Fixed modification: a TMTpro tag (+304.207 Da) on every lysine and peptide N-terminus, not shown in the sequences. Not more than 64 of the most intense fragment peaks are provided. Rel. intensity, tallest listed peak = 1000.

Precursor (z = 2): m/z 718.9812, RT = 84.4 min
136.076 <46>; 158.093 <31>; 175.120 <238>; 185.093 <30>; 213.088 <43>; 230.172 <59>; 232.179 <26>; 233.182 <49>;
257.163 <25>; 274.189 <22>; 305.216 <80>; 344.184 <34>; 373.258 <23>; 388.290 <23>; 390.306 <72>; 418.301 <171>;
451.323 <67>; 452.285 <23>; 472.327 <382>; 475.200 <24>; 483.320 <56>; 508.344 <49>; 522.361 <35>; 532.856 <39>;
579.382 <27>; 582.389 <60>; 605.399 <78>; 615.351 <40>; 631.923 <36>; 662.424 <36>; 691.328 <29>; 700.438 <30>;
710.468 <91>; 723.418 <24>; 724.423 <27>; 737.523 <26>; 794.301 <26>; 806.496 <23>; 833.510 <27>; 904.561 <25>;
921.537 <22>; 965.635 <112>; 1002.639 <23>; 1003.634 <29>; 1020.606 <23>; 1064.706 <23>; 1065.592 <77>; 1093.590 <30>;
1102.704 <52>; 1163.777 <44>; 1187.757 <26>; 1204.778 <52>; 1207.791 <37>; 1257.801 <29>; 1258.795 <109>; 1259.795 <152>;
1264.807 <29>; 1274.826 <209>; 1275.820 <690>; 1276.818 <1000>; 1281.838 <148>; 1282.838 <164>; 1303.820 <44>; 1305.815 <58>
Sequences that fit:
#1 KLDVVVR [very likely]
PTMs: only the fixed ones; Calculated monoisotopic mass: 1435.9372 Da; Intensity explained: 23%; Cleavages seen: 5 of 6; Protein: Neurabin-2 (Ppp1r9b, Q6R891); Position in protein: 182-188; Organism: Mus musculus; Measured neutral mass: 1435.948 Da; Order not shown by the fragments: L2-D3
Peak annotations: 158.093 = y1-NH3+ | 175.120 = y1+ | 257.163 = y2-NH3+ | 274.189 = y2+ | 305.216 = tag ion | 373.258 = y3+ | 472.327 = y4+ | 532.856 = b4++ | 582.389 = b5++ | 631.923 = b6++ | 700.438 = y6+ | 710.468 = precursor-NH3++ | 737.523 = b1+ | 965.635 = b3+ | 1064.706 = b4+ | 1163.777 = b5+

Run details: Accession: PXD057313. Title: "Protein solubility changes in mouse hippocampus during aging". The sample comes from Mus musculus. The sample: run type: fraction series; material: hippocampus; fraction: 12. Proteolytic enzyme: trypsin. Instrument: Orbitrap Exploris 480 (fragmentation by HCD).